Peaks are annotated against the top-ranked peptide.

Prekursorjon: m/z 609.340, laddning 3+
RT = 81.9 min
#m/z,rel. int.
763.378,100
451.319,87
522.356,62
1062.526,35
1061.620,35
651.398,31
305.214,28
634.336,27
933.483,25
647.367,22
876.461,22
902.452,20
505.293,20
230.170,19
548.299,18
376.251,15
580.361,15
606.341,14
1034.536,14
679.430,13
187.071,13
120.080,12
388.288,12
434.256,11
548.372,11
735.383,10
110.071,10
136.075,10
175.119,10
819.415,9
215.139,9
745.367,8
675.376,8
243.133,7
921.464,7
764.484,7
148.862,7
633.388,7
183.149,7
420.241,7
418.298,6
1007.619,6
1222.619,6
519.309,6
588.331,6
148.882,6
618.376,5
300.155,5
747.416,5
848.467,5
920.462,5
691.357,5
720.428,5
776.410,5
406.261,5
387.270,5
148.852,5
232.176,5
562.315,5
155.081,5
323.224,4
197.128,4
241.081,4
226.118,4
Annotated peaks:
451.319,y1+ +K[TMTpro]
522.356,y2+ +A
651.398,y3+ +E
764.484,y4+ +L
376.251,b1+ +[TMTpro]-A
505.293,b2+ +E
634.336,b3+ +E
763.378,b4+ +E
876.461,b5+ +L
933.483,b6+ +G
1062.526,b7+ +E
633.388,y3-H2O+
588.331,y8-NH3++
745.367,b4-H2O+
606.341,a3+
735.383,a4+
848.467,a5+
1034.536,a7+
187.071,int(GE)
215.139,int(EL-CO)
243.133,int(EL)
300.155,int(ELG)
305.214,cleaved tag
Ranked matches:
* [TMTpro]-AEEELGELEAK[TMTpro] [0.99]
PTMs: a TMTpro tag on the N-terminus and a TMTpro tag on K11
Monoisotopic mass: 1824.9966 Da
Precursor neutral mass: 1824.998 Da

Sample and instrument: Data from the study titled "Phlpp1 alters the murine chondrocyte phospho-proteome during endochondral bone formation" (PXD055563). Sample from Mus musculus. Sample conditions: material: chondrocytes; extract: total protein (unenriched); fraction: 09. Digestion was done with trypsin. The peptides were measured on Orbitrap Fusion Lumos.